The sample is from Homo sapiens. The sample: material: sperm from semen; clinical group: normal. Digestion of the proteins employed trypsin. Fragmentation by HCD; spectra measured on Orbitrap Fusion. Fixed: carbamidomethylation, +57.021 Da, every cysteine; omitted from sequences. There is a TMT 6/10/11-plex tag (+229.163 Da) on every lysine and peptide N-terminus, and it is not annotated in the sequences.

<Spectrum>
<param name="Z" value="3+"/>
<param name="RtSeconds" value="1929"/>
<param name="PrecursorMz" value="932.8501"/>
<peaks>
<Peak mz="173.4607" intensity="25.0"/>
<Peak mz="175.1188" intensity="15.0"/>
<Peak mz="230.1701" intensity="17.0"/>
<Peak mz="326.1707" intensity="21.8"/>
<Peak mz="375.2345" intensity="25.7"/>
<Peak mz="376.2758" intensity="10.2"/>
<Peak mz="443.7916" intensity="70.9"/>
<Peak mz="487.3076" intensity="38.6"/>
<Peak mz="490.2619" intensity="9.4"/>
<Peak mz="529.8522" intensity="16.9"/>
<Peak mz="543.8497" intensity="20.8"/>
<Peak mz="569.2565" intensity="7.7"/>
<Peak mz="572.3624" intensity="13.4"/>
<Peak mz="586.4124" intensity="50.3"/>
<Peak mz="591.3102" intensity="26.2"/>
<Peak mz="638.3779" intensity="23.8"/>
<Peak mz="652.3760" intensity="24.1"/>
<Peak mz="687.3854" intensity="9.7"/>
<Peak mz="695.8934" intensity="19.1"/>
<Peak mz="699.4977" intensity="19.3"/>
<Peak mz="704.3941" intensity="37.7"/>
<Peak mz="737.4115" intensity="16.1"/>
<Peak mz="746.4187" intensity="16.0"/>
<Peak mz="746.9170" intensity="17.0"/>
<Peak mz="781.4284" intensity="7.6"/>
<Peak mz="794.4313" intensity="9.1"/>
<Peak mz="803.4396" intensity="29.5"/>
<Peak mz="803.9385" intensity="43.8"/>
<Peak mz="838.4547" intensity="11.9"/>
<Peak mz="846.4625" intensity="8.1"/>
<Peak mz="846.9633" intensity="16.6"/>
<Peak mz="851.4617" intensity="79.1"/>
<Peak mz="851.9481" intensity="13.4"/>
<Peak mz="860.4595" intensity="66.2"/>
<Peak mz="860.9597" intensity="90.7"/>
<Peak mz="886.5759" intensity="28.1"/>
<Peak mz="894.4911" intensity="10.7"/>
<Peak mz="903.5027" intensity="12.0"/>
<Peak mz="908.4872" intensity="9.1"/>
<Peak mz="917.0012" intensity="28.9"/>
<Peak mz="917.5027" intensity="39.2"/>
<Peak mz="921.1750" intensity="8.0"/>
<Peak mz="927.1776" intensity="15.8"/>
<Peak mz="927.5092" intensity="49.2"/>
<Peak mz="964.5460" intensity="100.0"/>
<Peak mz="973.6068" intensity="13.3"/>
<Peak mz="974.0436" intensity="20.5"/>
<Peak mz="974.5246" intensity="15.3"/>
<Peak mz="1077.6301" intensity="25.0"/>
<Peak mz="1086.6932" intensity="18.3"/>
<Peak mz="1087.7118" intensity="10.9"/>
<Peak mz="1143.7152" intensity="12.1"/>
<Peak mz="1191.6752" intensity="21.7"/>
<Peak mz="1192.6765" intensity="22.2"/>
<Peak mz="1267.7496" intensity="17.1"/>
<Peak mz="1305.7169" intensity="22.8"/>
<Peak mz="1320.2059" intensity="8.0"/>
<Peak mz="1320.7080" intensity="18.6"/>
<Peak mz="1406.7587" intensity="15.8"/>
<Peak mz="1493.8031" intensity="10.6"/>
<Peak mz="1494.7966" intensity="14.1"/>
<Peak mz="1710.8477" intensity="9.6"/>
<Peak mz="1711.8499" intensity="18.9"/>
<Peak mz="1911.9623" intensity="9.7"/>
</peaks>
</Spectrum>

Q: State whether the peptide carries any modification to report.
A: No.

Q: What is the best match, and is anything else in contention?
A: KIADSIGCSTNNILFLTDVTR
P(correct): 99%
Next best: none in contention

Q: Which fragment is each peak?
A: 175.12 -> y1, 375.23 -> y3, 490.26 -> y4, 591.31 -> y5, 704.39 -> y6, 851.46 -> y7, 964.55 -> y8, 1077.63 -> y9, 1191.68 -> y10, 1305.72 -> y11, 1406.76 -> y12, 1493.80 -> y13, 1710.85 -> y15, 886.58 -> b4, 443.79 -> b4++, 973.61 -> b5, 487.31 -> b5++, 1086.69 -> b6, 543.85 -> b6++, 1143.72 -> b7, 572.36 -> b7++, 652.38 -> b8++, 695.89 -> b9++, 746.42 -> b10++, 803.44 -> b11++, 860.46 -> b12++, 917.00 -> b13++, 687.39 -> b9-NH3++, 737.41 -> b10-H2O++, 794.43 -> b11-H2O++, 851.95 -> b12-NH3++, 908.49 -> b13-NH3++, 927.18 -> precursor-NH3+++, 230.17 -> tag ion, 746.92 -> b10++ isotope, 803.94 -> b11++ isotope, 860.96 -> b12++ isotope, 917.50 -> b13++ isotope, 927.51 -> precursor-NH3+++ isotope, 1192.68 -> y10 isotope, 1494.80 -> y13 isotope, 1711.85 -> y15 isotope

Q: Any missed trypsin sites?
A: Uncut after K1; total 1.

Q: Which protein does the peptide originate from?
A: Enolase-phosphatase E1 (ENOPH1, Q9UHY7), residues 195 to 215.